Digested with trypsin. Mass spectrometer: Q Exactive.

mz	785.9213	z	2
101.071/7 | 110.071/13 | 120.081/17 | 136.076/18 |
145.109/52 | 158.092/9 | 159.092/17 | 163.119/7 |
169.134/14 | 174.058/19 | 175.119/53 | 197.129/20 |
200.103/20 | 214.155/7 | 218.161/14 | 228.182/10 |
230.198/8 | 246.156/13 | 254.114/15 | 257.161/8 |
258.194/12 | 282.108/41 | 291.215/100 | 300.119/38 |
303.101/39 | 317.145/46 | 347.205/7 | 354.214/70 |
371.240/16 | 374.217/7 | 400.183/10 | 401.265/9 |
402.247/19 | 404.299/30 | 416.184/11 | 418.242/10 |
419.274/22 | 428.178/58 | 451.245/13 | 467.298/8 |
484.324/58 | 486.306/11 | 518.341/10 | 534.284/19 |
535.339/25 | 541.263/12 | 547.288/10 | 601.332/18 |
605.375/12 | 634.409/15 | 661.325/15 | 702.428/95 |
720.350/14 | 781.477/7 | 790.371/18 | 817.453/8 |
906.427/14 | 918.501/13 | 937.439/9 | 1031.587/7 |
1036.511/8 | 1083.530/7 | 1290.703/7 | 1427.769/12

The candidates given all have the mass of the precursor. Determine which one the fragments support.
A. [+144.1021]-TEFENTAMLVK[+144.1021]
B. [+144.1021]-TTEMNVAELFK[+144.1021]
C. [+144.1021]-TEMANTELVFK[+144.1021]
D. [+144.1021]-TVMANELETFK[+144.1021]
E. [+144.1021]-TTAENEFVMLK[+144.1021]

The answer is E. Count the b and y ions that match: 4 for A, 3 for B, 2 for C, 2 for D and 13 for E.

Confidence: 0.99
Explained peaks: 291.215: y1 | 145.109: cleaved tag | 404.299: y2 | 535.339: y3 | 790.371: b6 | 120.081: imm F | 634.409: y4 | 661.325: b5 | 218.161: a1 | 246.156: b1 | 547.288: b4 | 418.242: b3 | 937.439: b7 | 1036.511: b8 | 781.477: y5 | 347.205: b2